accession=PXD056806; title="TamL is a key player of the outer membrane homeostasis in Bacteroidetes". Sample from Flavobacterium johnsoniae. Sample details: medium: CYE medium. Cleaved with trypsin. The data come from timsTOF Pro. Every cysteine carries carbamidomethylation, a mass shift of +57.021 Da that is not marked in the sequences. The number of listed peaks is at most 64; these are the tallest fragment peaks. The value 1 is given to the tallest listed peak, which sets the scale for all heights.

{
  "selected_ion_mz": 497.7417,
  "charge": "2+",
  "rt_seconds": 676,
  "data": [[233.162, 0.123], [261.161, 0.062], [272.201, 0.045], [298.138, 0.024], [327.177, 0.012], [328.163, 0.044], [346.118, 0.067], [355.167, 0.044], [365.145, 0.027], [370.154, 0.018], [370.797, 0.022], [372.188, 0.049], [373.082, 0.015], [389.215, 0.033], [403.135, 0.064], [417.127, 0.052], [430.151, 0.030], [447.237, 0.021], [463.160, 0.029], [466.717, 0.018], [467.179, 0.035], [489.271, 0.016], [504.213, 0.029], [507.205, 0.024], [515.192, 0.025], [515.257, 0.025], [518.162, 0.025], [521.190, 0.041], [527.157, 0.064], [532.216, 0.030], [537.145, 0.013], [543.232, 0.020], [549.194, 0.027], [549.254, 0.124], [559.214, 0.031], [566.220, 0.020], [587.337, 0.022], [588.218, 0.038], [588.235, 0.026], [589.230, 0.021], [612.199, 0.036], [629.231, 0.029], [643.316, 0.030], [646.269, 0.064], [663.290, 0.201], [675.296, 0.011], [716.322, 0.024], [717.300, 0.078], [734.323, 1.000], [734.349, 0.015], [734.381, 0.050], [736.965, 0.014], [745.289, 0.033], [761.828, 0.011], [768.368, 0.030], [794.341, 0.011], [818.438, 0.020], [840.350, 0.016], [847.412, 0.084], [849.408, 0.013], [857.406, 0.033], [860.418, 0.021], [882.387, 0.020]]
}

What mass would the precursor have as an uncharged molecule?
993.469 Da, obtained as 2 × (m/z − 1.00728).

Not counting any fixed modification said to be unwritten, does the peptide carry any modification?
No reportable modification.

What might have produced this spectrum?
FIANCNQK
Confidence: 99%
Other contenders: none

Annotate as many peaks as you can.
734.32 is y6 | 663.29 is y5 | 233.16 is a2 | 847.41 is y7 | 717.30 is y6-NH3 | 346.12 is int. ANC | 646.27 is y5-NH3 | 261.16 is b2 | 372.19 is y3-NH3 | 389.22 is y3 | 532.22 is y4-NH3

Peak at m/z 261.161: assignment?
m/z 261.161 is assigned as b2, that is, the first 2 residues (FI), charge 1+.

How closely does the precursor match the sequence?
A theoretical m/z of 497.7424 puts the error at -1.4 ppm.

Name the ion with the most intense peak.
The m/z 734.323 peak is y6, meaning the last 6 residues (ANCNQK), charge 1+.